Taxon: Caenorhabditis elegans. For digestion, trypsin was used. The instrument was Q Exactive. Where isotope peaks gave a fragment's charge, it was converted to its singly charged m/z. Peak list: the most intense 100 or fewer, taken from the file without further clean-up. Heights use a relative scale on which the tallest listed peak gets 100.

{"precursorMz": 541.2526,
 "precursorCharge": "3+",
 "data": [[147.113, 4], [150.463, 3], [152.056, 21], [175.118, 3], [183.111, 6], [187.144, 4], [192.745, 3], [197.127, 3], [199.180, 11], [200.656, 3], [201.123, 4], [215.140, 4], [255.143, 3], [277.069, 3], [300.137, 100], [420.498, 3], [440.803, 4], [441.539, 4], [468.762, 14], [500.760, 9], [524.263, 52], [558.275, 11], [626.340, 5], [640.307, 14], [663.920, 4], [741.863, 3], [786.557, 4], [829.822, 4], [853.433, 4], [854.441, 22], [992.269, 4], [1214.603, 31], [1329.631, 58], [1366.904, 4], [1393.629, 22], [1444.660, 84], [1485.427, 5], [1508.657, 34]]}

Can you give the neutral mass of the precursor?
From (m/z − 1.00728) × 3 we get 1620.736 Da.

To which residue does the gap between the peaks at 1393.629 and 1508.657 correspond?
Spacing 115.028 -> aspartate (D), residue mass 115.027.

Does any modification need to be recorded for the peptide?
Yes, the peptide is modified: oxidation on M7.

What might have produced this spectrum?
#1 LDDYDAM[Oxidation]RPAWPR - 99%

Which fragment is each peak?
1444.660: y12-CH4SO, 1329.631: y11-CH4SO, 1508.657: y12, 1214.603: y10-CH4SO, 1393.629: y11, 468.762: y8-CH4SO 2+, 558.275: y9 2+, 500.760: y8 2+, 626.340: y5, 201.123: a2, 175.118: y1, 255.143: y2-NH3

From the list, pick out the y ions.
y1, y5, y8, y9, y11 and y12.

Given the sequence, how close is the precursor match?
The calculated m/z equals 541.2524; accordingly, the error equals +0.3 ppm.

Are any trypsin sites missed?
Missed sites: 0.

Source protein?
TruB_N domain-containing protein (CELE_Y43B11AR.3, Q9N3X3), residues 321 to 333.